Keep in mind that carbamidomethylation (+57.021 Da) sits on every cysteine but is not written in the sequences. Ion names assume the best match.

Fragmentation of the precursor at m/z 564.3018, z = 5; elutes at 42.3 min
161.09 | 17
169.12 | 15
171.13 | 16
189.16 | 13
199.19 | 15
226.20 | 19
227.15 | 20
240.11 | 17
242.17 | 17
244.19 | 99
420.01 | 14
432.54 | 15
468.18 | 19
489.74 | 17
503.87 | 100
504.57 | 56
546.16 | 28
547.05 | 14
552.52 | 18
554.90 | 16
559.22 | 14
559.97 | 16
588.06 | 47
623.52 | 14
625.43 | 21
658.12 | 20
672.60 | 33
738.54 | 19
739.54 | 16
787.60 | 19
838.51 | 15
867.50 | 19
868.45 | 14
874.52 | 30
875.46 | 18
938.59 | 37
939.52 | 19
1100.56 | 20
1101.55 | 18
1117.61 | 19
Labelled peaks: 244.19 is y2 +PK; 1117.61 is y10; 672.60 is y12(2+) +PE; 625.43 is b6; 838.51 is b9 +AAA; 420.01 is b9(2+); 503.87 is b11(2+) +PA; 552.52 is b12(2+) +P; 588.06 is b13(2+) +A; 623.52 is b14(2+) +A; 226.20 is y2-H2O; 227.15 is y2-NH3; 1100.56 is y10-NH3; 240.11 is b2-H2O; 658.12 is b15-H2O(2+); 559.22 is y5-H2O or y10(2+)
Putative peptide: KEAAKPAAAPAPAASAAPEPLKDSAFDPK
P(correct): 0.90
Modifications: none
Chemical formula: C126H201N33O40
Precursor mass error: +0.6 ppm
Share of listed intensity explained: 50%
Protein: Myosin light chain 4 (Myl4, P09541)
Protein's organism: Mus musculus
Observed mass: 2816.473 Da

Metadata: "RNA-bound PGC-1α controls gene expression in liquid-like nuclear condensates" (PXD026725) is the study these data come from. The sample was sourced from Mus musculus. Digestion enzyme: trypsin. Expect fragment mass errors of up to 0.5 m/z.